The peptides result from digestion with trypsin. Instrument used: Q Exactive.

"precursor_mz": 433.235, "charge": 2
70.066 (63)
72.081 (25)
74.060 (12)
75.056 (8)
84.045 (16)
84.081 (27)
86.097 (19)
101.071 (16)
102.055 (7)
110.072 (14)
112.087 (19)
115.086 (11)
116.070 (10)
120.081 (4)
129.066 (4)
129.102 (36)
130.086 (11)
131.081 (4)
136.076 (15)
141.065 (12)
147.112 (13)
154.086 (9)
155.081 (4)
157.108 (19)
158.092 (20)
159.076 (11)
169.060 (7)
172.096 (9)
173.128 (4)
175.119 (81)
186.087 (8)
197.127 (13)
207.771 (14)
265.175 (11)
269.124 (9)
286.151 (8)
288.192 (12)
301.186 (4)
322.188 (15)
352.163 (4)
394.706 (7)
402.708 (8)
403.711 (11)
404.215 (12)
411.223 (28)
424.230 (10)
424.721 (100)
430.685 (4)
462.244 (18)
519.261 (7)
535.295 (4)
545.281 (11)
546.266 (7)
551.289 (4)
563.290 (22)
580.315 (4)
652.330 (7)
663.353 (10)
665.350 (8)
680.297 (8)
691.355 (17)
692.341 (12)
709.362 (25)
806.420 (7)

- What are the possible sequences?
  RGTFTQR
Match confidence: 99%

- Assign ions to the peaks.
  Imm-T at 74.060, Imm-Q-17 at 84.045, Imm-Q at 101.071, Imm-R-17 at 112.087, Imm-F at 120.081, y1-18 at 157.108, y1-17 at 158.092, y1 at 175.119, y2-17 at 286.151, prec-18(2+) at 424.230, prec-17(2+) at 424.721, b4 at 462.244, a5 at 535.295, b5-18 at 545.281, b5-17 at 546.266, y4 at 551.289, b5 at 563.290, y5 at 652.330, a6 at 663.353, b6 at 691.355, y6-17 at 692.341, y6 at 709.362